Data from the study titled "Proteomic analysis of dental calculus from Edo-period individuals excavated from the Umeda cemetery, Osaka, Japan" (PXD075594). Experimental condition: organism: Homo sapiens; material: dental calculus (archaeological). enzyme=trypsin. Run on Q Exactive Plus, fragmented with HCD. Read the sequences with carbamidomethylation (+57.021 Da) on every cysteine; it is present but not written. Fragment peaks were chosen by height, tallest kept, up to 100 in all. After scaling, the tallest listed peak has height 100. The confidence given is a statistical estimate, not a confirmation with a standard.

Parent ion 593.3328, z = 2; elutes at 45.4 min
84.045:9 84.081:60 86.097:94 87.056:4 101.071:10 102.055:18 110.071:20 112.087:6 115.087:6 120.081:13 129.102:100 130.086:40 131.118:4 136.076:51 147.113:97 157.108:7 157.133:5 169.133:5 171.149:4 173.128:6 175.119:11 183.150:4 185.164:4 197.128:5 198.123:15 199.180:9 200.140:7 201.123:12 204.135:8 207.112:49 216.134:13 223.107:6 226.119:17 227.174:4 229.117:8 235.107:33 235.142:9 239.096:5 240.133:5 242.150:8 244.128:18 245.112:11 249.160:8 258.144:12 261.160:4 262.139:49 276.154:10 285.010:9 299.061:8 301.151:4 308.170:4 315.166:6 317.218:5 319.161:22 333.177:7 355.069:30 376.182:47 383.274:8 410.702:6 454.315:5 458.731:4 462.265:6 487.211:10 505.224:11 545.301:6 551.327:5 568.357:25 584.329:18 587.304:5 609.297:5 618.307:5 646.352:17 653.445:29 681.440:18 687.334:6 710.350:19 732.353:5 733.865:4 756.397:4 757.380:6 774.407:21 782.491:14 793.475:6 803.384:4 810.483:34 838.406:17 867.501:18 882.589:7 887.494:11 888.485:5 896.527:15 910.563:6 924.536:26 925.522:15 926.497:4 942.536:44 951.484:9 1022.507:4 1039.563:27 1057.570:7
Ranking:
#1 RLLANIEGGN[Deamidated]K (prob. 98%)
Molecular formula: C50H88N16O17; Mass error: -0.2 ppm; Matched intensity: 54%; Backbone bonds with an ion: 8 of 10; Observed mass: 1184.651 Da
Ion assignments: 129.102 = y1-H2O, 147.113 = y1, 86.097 = immonium L/I, 84.081 = immonium K-NH3, 262.139 = y2, 376.182 = y4, 130.086 = y1-NH3, 810.483 = b7, 653.445 = a6, 1039.563 = b10, 924.536 = b9, 568.357 = b5, 319.161 = y3, 244.128 = y2-H2O, 102.055 = immonium E, 584.329 = precursor-H2O^2, 681.440 = b6, 867.501 = b8, 896.527 = a9, 782.491 = a7, 505.224 = y5, 245.112 = y2-NH3, 487.211 = y5-H2O, 84.045 = immonium E-H2O, 383.274 = b3, 112.087 = immonium R-NH3, 454.315 = b4, 732.353 = y7, 618.307 = y6, 551.327 = b5-NH3, 87.056 = immonium N, 803.384 = y8, 301.151 = y3-H2O